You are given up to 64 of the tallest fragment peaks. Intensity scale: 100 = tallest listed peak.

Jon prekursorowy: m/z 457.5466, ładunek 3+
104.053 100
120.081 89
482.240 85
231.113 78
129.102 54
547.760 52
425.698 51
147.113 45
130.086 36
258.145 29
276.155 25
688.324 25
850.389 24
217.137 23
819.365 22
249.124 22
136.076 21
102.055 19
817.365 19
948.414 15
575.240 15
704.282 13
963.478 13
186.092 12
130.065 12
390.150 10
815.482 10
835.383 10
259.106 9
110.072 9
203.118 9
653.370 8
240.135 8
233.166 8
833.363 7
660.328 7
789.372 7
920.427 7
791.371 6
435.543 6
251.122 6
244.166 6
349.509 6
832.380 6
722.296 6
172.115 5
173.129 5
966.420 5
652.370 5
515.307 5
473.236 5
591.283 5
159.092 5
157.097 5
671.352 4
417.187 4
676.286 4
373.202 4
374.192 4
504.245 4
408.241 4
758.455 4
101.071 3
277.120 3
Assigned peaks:
ion	m/z
a1	102.055
imm M	104.053
imm F	120.081
y1-H2O	129.102
y1-NH3	130.086
y1	147.113
imm W	159.092
a2	249.124
y2-H2O	258.145
b2-H2O	259.106
y2	276.155
b2	277.120
internal-LCR	373.202
y5 2+	374.192
b3-H2O	390.150
y6-NH3 2+	417.187
y6 2+	425.698
y7-H2O 2+	473.236
y7 2+	482.240
internal-MLCR	504.245
y8 2+	547.760
internal-CRWE	575.240
y4	591.283
y6-H2O	832.380
y6-NH3	833.363
y6	850.389
b7-H2O	948.414
y7	963.478
b7	966.420
Best hit: EFMLCRWEEK
Confidence: 99%
Intensity explained: 66%
Protein match: NADH dehydrogenase [ubiquinone] 1 alpha subcomplex subunit 8 (Ndufa8, Q9DCJ5)
Observed mass: 1369.618 Da
Order taken from the database: E1-F2

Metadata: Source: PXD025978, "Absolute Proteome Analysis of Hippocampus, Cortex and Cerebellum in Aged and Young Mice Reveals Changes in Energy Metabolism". The specimen is from Mus musculus. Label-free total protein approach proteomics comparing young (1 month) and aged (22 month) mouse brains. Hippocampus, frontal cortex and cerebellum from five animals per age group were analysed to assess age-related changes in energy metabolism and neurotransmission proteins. Sample conditions: strain: C57BL/10J; extract: SDS lysate, MED FASP LysC and trypsin digest. The proteins were cleaved with trypsin. These are HCD spectra acquired on Q Exactive HF.